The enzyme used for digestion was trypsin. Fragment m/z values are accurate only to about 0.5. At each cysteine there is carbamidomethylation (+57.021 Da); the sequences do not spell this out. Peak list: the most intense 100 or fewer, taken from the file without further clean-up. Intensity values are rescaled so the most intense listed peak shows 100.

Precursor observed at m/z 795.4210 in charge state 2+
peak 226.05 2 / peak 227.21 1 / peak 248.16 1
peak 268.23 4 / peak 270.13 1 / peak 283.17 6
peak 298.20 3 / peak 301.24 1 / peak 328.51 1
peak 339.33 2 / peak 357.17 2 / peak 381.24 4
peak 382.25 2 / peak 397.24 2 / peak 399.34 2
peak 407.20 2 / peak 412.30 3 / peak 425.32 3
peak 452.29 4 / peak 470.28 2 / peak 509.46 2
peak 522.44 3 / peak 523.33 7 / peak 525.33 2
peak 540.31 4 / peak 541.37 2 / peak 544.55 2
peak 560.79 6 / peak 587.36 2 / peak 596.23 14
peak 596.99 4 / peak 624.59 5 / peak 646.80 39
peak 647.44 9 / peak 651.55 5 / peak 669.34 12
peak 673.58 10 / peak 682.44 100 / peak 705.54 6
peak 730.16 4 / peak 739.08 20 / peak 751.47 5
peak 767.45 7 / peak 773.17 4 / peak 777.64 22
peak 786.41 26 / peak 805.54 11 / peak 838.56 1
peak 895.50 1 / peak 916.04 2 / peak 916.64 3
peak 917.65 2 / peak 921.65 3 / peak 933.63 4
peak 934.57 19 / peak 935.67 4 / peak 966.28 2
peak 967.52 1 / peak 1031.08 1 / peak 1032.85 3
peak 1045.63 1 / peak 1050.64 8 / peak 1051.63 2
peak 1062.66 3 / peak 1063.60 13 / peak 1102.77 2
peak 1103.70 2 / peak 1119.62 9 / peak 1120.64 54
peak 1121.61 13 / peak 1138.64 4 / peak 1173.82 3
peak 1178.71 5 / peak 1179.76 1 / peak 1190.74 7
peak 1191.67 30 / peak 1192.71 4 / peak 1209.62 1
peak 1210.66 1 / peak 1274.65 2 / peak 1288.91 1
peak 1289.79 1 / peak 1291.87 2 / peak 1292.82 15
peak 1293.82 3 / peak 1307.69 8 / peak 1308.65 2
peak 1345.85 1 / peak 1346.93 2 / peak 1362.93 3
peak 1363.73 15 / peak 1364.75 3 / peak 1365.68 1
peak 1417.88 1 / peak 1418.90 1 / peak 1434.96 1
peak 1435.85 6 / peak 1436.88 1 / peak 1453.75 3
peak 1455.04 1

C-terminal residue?
K, lysine.

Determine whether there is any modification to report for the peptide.
Yep: a heavy SILAC label on K9 and a heavy SILAC label on K15.

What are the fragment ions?
283.17 [y3] | 298.20 [b3] | 381.24 [b4-H2O] | 399.34 [b4] | 412.30 [y4] | 452.29 [b5-H2O] | 470.28 [b5] | 522.44 [y5-H2O] | 540.31 [y5] | 541.37 [y5 iso1] | 560.79 [y10^2+] | 596.23 [y11^2+] | 646.80 [y12^2+] | 669.34 [y6] | 673.58 [y13-H2O^2+] | 682.44 [y13^2+] | 739.08 [y14^2+] | 767.45 [b8-H2O] | 786.41 [precursor-H2O^2+] | 805.54 [y7] | 916.64 [y8-H2O] | 917.65 [y8-H2O iso1] | 921.65 [b9] | 934.57 [y8] | 935.67 [y8 iso1] | 1050.64 [b10] | 1051.63 [b10 iso1] | 1063.60 [y9] | 1120.64 [y10] | 1121.61 [y10 iso1] | 1178.71 [b11] | 1179.76 [b11 iso1] | 1191.67 [y11] | 1192.71 [y11 iso1] | 1292.82 [y12] | 1293.82 [y12 iso1] | 1307.69 [b12] | 1308.65 [b12 iso1] | 1363.73 [y13] | 1364.75 [b13] | 1365.68 [b13 iso1] | 1435.85 [b14] | 1436.88 [b14 iso1]

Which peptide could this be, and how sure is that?
LLATAGEEK[Label:13C(6)15N(2)]EQEGAK[Label:13C(6)15N(2)] (0.99)

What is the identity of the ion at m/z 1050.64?
The peak at m/z 1050.64 is b10: the first 10 residues (LLATAGEEKE), charge 1+.

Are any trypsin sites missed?
The peptide contains none.